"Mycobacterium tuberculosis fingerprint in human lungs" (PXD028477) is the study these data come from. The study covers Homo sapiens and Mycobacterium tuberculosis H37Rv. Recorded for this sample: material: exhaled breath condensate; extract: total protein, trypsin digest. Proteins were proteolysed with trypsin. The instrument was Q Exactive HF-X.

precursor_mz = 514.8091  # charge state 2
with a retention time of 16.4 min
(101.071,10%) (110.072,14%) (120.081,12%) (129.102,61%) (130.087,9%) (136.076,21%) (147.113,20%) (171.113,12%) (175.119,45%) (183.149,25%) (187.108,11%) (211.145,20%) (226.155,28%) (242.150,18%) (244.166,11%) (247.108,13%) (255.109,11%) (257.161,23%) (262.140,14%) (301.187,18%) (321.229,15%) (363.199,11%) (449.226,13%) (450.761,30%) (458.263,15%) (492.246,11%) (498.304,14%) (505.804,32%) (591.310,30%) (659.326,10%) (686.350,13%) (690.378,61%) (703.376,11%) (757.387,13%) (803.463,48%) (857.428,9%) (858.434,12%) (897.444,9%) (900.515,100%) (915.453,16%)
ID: KPLVVETSR - 0.99
Modified residues: none
Matched intensity: 49%
Organism: Mycobacterium tuberculosis
Order taken from the database: T7-S8
Peak labels: 175.119 y1; 211.145 b4-17^2; 226.155 b2; 321.229 b3-18; 363.199 y3; 450.761 y8^2; 492.246 y4; 505.804 precursor-18^2; 591.310 y5; 690.378 y6; 803.463 y7; 900.515 y8